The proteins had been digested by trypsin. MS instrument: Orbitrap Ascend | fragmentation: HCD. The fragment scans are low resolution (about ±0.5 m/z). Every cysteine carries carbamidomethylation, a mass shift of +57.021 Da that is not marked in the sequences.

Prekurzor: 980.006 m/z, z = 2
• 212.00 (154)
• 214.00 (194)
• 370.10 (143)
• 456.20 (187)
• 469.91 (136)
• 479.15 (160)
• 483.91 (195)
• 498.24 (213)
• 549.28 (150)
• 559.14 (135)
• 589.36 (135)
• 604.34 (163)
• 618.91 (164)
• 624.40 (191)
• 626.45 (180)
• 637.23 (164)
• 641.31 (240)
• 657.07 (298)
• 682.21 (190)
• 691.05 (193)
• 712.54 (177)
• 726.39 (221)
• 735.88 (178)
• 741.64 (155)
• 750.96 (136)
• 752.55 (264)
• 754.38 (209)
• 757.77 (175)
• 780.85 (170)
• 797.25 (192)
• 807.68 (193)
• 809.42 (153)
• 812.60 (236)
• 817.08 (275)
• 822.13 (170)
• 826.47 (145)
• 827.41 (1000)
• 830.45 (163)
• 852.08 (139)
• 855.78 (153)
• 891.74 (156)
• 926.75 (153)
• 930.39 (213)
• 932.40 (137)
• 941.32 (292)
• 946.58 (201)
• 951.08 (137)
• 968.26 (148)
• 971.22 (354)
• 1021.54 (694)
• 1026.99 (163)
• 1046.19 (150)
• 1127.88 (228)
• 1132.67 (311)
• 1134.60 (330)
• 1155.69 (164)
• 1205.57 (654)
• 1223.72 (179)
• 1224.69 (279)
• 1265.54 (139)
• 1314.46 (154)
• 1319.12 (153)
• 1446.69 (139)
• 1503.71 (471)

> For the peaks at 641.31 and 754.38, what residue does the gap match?
The peaks are 113.07 apart, matching leucine or isoleucine (L/I) with residue mass 113.08.

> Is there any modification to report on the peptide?
Yes, namely a heavy SILAC label on R20.

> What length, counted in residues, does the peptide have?
Residues: 20.

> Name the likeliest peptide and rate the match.
VNIEGGAIALGHPLGASGCR[+10.0083] [high, 99%]

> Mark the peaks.
y8 827.41; y10 1021.54; y11 1134.60; y12 1205.57; y15 1446.69; y16 1503.71; y16 2+ 752.55; y17 2+ 817.08; y19 2+ 930.39; b2 214.00; b4 456.20; b7 641.31; b8 754.38; b12 1132.67; b16 2+ 735.88; y8-H2O 809.42; a8 726.39; p-H2O 2+ 971.22

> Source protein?
Acetyl-CoA acetyltransferase, cytosolic (ACAT2, Q9BWD1), residues 342 to 361.

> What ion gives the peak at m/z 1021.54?
The peak at m/z 1021.54 is y10: the last 10 residues (GHPLGASGCR), charge 1+.